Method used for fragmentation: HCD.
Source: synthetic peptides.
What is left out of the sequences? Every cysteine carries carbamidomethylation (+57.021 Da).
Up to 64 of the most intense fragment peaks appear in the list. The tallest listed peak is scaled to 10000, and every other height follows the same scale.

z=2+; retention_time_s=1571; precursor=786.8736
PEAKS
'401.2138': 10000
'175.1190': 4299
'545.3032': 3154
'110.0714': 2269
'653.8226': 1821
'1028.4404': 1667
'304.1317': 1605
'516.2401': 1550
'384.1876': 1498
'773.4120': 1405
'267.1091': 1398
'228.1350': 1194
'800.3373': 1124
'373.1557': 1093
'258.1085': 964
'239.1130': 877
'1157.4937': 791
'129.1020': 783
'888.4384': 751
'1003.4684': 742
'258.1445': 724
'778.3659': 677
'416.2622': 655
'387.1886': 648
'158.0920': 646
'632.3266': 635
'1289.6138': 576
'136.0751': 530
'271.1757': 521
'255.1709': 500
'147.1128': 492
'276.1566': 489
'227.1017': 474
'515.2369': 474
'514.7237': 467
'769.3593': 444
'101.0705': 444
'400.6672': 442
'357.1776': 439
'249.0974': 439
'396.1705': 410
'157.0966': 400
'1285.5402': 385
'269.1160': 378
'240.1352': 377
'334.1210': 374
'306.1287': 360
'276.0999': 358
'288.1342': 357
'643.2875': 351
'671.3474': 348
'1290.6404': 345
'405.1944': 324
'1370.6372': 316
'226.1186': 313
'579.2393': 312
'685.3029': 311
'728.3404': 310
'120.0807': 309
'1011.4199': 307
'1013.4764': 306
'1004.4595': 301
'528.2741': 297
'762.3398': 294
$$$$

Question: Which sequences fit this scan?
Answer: {"HEFRDDLDEQIR": 0.99}

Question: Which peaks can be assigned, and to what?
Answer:
175.1190 → y(1)
416.2622 → y(3)
545.3032 → y(4)
773.4120 → y(6)
888.4384 → y(7)
1003.4684 → y(8)
653.8226 → y(10)(2+)
267.1091 → b(2)
685.3029 → b(5)
800.3373 → b(6)
400.6672 → b(6)(2+)
1028.4404 → b(8)
514.7237 → b(8)(2+)
1157.4937 → b(9)
579.2393 → b(9)(2+)
1285.5402 → b(10)
158.0920 → y(1)-NH3
271.1757 → y(2)-NH3
528.2741 → y(4)-NH3
1289.6138 → y(10)-NH3
249.0974 → b(2)-H2O
396.1705 → b(3)-H2O
1011.4199 → b(8)-NH3
239.1130 → a(2)
778.3659 → p-NH3(2+)
258.1085 → internal EQ
101.0705 → Imm-Q
110.0714 → Imm-H
120.0807 → Imm-F

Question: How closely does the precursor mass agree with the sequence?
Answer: The m/z calculates to 786.8737, so the error is -0.1 ppm.

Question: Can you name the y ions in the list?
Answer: y1, y3, y4, y6, y7, y8 and y10.

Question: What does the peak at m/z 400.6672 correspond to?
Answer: The peak at m/z 400.6672 is the ion b(6)(2+), which here means the first 6 residues (HEFRDD), charge 2+.